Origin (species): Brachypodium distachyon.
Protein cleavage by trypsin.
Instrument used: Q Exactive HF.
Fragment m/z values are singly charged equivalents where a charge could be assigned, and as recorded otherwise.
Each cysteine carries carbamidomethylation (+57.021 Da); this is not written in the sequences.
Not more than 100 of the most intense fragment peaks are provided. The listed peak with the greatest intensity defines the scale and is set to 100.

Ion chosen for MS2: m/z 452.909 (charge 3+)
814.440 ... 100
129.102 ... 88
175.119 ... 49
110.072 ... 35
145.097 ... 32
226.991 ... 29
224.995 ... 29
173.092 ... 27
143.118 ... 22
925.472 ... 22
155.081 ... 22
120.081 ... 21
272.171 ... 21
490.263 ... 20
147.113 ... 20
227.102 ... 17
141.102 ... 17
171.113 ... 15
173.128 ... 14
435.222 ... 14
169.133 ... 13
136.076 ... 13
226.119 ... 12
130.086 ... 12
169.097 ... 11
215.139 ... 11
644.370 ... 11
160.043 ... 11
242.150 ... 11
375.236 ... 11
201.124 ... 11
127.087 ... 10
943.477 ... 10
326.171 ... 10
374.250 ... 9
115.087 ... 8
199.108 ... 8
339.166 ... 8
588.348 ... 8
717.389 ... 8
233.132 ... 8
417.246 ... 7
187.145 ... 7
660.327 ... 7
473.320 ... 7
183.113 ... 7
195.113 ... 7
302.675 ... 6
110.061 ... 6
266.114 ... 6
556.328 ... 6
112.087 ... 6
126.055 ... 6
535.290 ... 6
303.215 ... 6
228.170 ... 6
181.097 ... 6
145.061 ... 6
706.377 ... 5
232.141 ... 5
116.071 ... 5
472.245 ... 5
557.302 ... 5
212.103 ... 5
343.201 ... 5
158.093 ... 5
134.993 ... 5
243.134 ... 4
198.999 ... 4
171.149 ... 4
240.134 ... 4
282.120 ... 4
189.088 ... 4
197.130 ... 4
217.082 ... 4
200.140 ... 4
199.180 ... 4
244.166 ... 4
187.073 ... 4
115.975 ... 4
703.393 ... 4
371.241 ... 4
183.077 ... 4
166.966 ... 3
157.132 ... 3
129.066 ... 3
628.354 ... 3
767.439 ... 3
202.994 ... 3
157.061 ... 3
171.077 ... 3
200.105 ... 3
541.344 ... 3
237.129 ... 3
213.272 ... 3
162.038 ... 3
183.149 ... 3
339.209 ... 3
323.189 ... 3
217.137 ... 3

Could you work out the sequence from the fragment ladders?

Precursor neutral mass is 1355.705 Da (m/z 452.909, charge state 3+).

Beginning at water plus a proton (19.018), read the y ions from the C-terminus:
y1 175.119: +156.101 = R
y2 303.215: +128.096 = K
y3 374.250: +71.035 = A
y4 473.320: +99.070 = V
y5 588.348: +115.028 = D
y6 717.389: +129.041 = E
y7 814.440: +97.051 = P
y8 943.477: +129.037 = E
The gap from the last y ion to the whole peptide (MH+) is 413.24, which corresponds to a gap, left open

What the steps support is [413.24 Da]EPEDVAKR; they leave the rest open.

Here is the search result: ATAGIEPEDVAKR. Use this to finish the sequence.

The gap of 413.24 is ATAGI, calculated 413.227.
Total: 1355.704 Da calculated, 1355.705 Da from the precursor.

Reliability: very high, 99%
Assignments: 814.440 y7, 175.119 y1, 145.097 a2, 173.092 b2, 925.472 y8-H2O, 155.081 b2-H2O, 226.119 b3-H2O, 242.150 AGI internal, 943.477 y8, 374.250 y3, 588.348 y5, 717.389 y6, 473.320 y4, 112.087 imm(R-NH3), 303.215 y2, 472.245 y8++, 557.302 y10++, 158.093 y1-NH3